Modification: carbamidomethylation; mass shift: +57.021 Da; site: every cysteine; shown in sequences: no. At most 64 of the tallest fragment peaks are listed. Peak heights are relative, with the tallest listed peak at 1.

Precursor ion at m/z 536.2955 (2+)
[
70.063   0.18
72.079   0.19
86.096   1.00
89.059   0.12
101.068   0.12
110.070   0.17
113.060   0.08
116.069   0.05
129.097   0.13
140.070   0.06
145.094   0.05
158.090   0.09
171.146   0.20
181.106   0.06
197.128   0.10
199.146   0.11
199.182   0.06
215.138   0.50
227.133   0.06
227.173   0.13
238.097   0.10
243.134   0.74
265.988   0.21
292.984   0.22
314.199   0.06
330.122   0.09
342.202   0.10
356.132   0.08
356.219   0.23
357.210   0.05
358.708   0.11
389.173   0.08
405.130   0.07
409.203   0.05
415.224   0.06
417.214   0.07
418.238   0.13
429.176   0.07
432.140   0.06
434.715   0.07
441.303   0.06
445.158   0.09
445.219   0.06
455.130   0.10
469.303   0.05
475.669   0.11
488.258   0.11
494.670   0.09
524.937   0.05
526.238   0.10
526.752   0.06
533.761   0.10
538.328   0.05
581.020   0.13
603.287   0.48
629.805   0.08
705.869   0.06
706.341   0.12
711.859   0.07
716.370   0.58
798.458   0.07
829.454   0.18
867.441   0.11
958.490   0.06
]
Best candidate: LEILDQNAR, 0.99
Precursor error: +4.1 ppm; Share of listed intensity explained: 46%; Bonds covered: 5 of 8; Protein match: Catalase-peroxidase (perA, I3R5Q4); Protein positions: 15-23; Observed mass: 1070.576 Da
Interpreted peaks:
[
70.063   0.18 "n/a"
72.079   0.19 "n/a"
86.096   1.00 "imm L/I"
89.059   0.12 "n/a"
101.068   0.12 "n/a"
110.070   0.17 "n/a"
113.060   0.08 "n/a"
116.069   0.05 "n/a"
129.097   0.13 "n/a"
140.070   0.06 "n/a"
145.094   0.05 "n/a"
158.090   0.09 "y1-NH3"
171.146   0.20 "n/a"
181.106   0.06 "n/a"
197.128   0.10 "n/a"
199.146   0.11 "n/a"
199.182   0.06 "n/a"
215.138   0.50 "a2"
227.133   0.06 "n/a"
227.173   0.13 "n/a"
238.097   0.10 "n/a"
243.134   0.74 "b2"
265.988   0.21 "n/a"
292.984   0.22 "n/a"
314.199   0.06 "n/a"
330.122   0.09 "n/a"
342.202   0.10 "int. ILD"
356.132   0.08 "n/a"
356.219   0.23 "b3"
357.210   0.05 "n/a"
358.708   0.11 "n/a"
389.173   0.08 "n/a"
405.130   0.07 "n/a"
409.203   0.05 "n/a"
415.224   0.06 "n/a"
417.214   0.07 "n/a"
418.238   0.13 "n/a"
429.176   0.07 "int. DQNA"
432.140   0.06 "n/a"
434.715   0.07 "n/a"
441.303   0.06 "n/a"
445.158   0.09 "n/a"
445.219   0.06 "n/a"
455.130   0.10 "n/a"
469.303   0.05 "b4"
475.669   0.11 "n/a"
488.258   0.11 "y4"
494.670   0.09 "n/a"
524.937   0.05 "n/a"
526.238   0.10 "n/a"
526.752   0.06 "n/a"
533.761   0.10 "n/a"
538.328   0.05 "n/a"
581.020   0.13 "n/a"
603.287   0.48 "y5"
629.805   0.08 "n/a"
705.869   0.06 "n/a"
706.341   0.12 "n/a"
711.859   0.07 "n/a"
716.370   0.58 "y6"
798.458   0.07 "n/a"
829.454   0.18 "y7"
867.441   0.11 "n/a"
958.490   0.06 "y8"
]

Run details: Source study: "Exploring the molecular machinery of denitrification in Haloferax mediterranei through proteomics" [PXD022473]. Sampled organism(s): Haloferax mediterranei ATCC 33500. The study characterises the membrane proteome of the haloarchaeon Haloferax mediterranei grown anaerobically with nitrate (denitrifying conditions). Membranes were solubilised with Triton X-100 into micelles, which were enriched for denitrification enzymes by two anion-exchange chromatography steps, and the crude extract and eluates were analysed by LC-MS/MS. The sample: strain: R-4 (ATCC 33500); material: membrane fraction (detergent micelles); genotype: wild type; treatment: anaerobic with 50 mM nitrate (denitrifying); time: 6 days anaerobic incubation; medium: 20% salt water with 0.5% yeast extract; extract: Triton X-100 solubilised membrane proteins; method: reversed-phase peptide LC, positive ESI QTOF, Auto MS/MS. Peptides were generated by digestion with trypsin. Ions fragmented via CID.